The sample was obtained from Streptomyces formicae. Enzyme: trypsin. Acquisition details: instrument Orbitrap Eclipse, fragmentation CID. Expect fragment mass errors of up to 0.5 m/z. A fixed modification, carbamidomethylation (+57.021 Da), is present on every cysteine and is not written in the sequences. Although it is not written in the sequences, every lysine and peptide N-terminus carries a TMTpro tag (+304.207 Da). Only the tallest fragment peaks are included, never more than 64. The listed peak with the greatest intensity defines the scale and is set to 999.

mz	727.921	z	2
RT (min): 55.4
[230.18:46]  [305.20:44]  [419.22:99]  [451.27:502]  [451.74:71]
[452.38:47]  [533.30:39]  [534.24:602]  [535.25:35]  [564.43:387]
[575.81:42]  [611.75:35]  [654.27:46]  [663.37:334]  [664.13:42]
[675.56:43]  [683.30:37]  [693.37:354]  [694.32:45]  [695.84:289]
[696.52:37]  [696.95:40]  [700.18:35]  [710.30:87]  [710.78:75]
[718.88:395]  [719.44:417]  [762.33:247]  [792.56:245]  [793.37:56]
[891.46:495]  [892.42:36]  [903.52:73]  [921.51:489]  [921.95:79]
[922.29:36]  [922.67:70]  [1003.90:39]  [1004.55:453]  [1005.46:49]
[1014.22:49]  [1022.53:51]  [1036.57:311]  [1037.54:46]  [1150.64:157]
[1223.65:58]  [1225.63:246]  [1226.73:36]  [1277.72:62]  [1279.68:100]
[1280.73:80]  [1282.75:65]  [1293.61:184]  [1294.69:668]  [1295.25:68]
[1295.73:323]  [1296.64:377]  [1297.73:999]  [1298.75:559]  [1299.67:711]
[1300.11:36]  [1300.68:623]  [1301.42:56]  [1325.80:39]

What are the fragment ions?
  451.27 y1
  564.43 y2
  693.37 y3
  792.56 y4
  921.51 y5
  1036.57 y6
  419.22 b1
  534.24 b2
  663.37 b3
  762.33 b4
  891.46 b5
  1004.55 b6
  903.52 y5-H2O
  718.88 prec-H2O^2
  535.25 b2 13C
  694.32 y3 13C
  793.37 y4 13C
  892.42 b5 13C
  1005.46 b6 13C
  1037.54 y6 13C

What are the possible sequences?
NDEVELK
Est. probability: 0.99

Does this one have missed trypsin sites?
No missed sites.

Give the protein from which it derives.
Aminodeoxychorismate synthase (KY5_4095, A0A291QCC3), residues 41 to 47.

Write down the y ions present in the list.
y1, y2, y3, y4, y5 and y6.

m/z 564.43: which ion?
Assignment for m/z 564.43: y2, i.e. the last 2 residues (LK), charge 1+.